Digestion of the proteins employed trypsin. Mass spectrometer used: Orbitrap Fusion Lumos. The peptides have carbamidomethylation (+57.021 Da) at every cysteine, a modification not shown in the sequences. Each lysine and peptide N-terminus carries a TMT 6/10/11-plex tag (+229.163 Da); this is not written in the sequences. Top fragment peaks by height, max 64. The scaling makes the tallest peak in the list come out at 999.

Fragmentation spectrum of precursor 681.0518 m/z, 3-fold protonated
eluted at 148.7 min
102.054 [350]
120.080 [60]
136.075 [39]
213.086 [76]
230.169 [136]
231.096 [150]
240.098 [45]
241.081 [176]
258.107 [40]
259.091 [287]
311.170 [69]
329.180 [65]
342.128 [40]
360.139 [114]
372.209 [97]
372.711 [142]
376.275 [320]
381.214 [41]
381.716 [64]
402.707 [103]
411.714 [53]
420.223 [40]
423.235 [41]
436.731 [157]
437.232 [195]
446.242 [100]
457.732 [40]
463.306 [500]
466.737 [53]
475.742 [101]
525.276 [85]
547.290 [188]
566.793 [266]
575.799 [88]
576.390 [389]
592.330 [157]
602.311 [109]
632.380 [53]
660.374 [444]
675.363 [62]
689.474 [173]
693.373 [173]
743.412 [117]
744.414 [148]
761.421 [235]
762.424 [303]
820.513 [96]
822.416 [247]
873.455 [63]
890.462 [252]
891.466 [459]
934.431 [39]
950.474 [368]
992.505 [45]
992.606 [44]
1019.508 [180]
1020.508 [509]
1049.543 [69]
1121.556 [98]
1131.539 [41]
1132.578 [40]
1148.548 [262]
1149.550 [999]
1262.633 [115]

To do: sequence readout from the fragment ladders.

In neutral form, the 3+ precursor at m/z 681.0518 has a mass of 2040.134 Da.

y ladder, read from the C-terminal end, beginning with water plus a proton (19.018):
y1 376.275: +357.257 = K(+229.16)
y2 463.306: +87.031 = S
y3 576.390: +113.084 = L/I
y4 689.474: +113.084 = L/I
y5 820.513: +131.039 = M
y7 992.606: +172.093 = a mass that would fit A + T
Subtracting the last y ion from MH+: 1048.53 = a stretch that the mass alone does not identify

b ions in order from the N-terminus, measured from a proton (1.007):
b 592.330: +591.323 = a stretch that the mass alone does not identify
b 693.373: +101.043 = T
b 822.416: +129.043 = E
b 950.474: +128.058 = Q
b 1049.543: +99.069 = V

The steps fix <591.323>TEQV<172.093>MLLSK, where a mass stands for residues that they leave open. Any L could be I.

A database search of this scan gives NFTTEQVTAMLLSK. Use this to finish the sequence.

- (tmt)-NFT: calculated 591.322, observed 591.323
- TA: calculated 172.085, observed 172.093
The whole peptide comes to 2040.133 Da, against 2040.134 measured.

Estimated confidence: very strong, 99%
Annotation:
463.31 y2
576.39 y3
950.47 b6
102.05 imm. E
376.28 y1
822.42 b5
689.47 y4
693.37 b4
592.33 b3
230.17 whole tag
820.51 y5
311.17 internal-QVT-H2O
1049.54 b7
329.18 internal-QVT
120.08 imm. F
992.61 y7
1132.58 b8-H2O